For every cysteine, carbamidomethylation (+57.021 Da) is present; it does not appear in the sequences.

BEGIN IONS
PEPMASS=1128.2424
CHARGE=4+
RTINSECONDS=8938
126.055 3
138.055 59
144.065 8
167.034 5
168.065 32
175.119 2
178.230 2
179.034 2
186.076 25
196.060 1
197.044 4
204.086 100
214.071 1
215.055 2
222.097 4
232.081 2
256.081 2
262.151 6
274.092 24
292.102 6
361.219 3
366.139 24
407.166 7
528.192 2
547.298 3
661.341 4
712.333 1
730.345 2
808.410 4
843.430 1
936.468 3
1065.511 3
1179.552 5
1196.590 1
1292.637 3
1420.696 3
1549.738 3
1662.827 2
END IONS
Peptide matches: unassigned
Precursor neutral mass: 4508.940 Da

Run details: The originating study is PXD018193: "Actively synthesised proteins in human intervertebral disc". The biological material was derived from Homo sapiens. Conditions of this sample: material: annulus fibrosus; treatment: ex vivo explant culture with heavy arginine and lysine in hypoxia (1% oxygen); time: 7 days; medium: arginine- and lysine-free alpha-MEM with 10% dialysed FBS, Arg6 and Lys4. Digestion was done with trypsin. Precursors were fragmented using HCD; instrument: Orbitrap Fusion Lumos.